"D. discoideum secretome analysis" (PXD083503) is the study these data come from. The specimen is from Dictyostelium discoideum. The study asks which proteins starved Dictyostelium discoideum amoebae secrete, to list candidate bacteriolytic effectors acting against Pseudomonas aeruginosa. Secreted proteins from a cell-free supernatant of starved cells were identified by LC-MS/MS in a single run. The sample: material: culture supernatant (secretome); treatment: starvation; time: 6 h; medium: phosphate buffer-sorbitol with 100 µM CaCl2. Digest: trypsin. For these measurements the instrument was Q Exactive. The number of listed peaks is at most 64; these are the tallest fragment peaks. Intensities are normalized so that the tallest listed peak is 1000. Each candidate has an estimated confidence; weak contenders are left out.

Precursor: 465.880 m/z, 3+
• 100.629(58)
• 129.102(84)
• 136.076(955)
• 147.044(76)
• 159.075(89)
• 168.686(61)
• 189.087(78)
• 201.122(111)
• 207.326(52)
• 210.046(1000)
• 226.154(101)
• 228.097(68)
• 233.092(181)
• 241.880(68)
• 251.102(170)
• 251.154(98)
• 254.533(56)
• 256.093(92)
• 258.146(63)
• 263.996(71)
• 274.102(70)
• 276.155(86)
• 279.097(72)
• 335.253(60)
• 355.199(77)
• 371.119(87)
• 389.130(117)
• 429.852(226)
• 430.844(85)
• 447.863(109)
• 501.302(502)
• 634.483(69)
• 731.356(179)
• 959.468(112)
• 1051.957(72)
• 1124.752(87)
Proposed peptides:
1) YDGTDIDDPKEK	0.90
Formula: C59H90N14O25; Matched intensity: 52%; Source protein: Integrin beta-like protein A (sibA, Q54KF7); Protein positions: 1608-1619; Neutral mass: 1394.618 Da; Order not fixed by the main ion series: Y1-D2, G3-T4, D5-I6, P9-K10, E11-K12
Peak assignments:
* 129.102 = y1-H2O
* 136.076 = immonium Y
* 159.075 = internal-GT
* 226.154 = internal-PK
* 251.102 = a2
* 251.154 = y4++
* 256.093 = internal-DGT-H2O
* 258.146 = y2-H2O
* 274.102 = internal-DGT
* 276.155 = y2
* 279.097 = b2
* 355.199 = internal-PKE
* 389.130 = internal-DGTD
* 501.302 = y4
* 731.356 = y6
* 959.468 = y8